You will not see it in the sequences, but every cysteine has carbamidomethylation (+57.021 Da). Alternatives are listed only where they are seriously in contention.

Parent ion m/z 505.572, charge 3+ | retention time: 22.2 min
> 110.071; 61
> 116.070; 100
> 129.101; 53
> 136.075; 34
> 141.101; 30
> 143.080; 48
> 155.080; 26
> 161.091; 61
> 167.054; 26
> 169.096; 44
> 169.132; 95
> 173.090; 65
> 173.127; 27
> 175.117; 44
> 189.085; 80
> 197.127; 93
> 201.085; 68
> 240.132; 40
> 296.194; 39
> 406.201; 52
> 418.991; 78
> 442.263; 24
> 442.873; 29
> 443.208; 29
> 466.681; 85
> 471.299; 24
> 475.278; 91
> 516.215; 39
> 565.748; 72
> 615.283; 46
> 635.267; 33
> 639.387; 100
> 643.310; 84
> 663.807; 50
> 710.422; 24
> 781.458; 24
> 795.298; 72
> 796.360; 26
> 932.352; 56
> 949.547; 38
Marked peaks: 466.681: y(8)^2; 189.085: b(2); 565.748: y(10)^2; 795.298: y(7); 110.071: imm. H; 161.091: a(2); 932.352: y(8); 406.201: y(4); 663.807: y(12)^2; 615.283: y(11)^2; 175.117: y(1); 516.215: y(9)^2; 296.194: int(PVV); 635.267: y(6); 443.208: y(12)^3 isotope; 442.873: y(12)^3
First choice: STPVVVHCNDGSSR [secure, 99%]
Formula: C60H99N21O23S | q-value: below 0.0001 | Organism: Sparus aurata | Neutral mass: 1513.694 Da

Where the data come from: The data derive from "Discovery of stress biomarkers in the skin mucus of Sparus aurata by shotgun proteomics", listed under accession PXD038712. organism=Sparus aurata. Experimental condition: material: skin mucus; treatment: repeated net-handling. Protease: trypsin. The instrument in this experiment was Q Exactive.